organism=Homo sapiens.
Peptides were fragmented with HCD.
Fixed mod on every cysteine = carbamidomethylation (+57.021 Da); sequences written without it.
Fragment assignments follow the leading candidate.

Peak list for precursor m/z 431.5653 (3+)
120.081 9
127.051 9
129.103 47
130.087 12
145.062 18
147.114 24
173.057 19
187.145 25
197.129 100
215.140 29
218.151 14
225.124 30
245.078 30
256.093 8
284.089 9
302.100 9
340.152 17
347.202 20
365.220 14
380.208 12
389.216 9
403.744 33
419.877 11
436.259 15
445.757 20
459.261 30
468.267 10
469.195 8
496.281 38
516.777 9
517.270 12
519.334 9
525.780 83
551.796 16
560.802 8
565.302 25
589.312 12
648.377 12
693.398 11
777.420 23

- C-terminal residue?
  K = lysine.

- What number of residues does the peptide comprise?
  A total of 11 residues.

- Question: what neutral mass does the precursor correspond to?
  The neutral mass is 1291.674 Da, from (m/z − 1.00728) × 3.

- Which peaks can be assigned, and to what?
  147.114 (y(1) +K); 218.151 (y(2) +A); 365.220 (y(3) +F); 436.259 (y(4) +A); 565.302 (y(5) +E); 693.398 (y(6) +K); 347.202 (y(6)^2); 403.744 (y(7)^2 +L); 468.267 (y(8)^2 +E); 525.780 (y(9)^2 +D); 129.103 (y(1)-18); 130.087 (y(1)-17); 459.261 (y(8)-18^2); 516.777 (y(9)-18^2); 517.270 (y(9)-17^2); 225.124 (b(2)-18); 340.152 (b(3)-18); 469.195 (b(4)-18); 215.140 (a(2)); 245.078 (DE internal); 120.081 (F immonium)

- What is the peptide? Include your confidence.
  ELDELKEAFAK
ID confidence: 99%

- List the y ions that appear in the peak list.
  y1, y2, y3, y4, y5, y6, y7, y8 and y9.

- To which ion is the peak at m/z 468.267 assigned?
  The ion y(8)^2 gives the peak at m/z 468.267; it corresponds to the last 8 residues (ELKEAFAK), charge 2+.

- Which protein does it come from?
  Plastin-3 (PLS3, P13797), residues 13 to 23.

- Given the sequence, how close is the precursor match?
  Theoretical m/z 431.5626; mass error +6.2 ppm.